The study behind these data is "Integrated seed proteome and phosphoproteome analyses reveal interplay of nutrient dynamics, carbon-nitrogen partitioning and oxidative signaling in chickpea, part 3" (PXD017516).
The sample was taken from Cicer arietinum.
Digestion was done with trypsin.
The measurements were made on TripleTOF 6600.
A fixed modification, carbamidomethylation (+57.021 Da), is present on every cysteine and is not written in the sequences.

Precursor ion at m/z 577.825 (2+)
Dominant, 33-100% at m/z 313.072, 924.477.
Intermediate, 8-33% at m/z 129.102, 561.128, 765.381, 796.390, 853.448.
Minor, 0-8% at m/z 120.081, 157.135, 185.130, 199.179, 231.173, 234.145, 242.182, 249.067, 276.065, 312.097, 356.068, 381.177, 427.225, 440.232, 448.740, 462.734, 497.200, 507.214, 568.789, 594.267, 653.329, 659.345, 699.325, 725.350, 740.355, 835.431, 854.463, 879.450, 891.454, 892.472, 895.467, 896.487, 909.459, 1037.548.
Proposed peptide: KPPGGESSIALV
Probability correct: 90%
Calculated monoisotopic mass: 1153.6343 Da
Explained intensity: 31%
Bonds covered: 5 of 11
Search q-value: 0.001
Order taken from the database: K1-S7
Fragment matches: y2+ +LV (231.17) | b7+ (653.33) | b8+ +S (740.36) | b9+ +I (853.45) | b9++ (427.23) | b10+ +A (924.48) | b10++ (462.73) | b11+ +L (1037.55) | b9-H2O+ (835.43) | a10+ (896.49)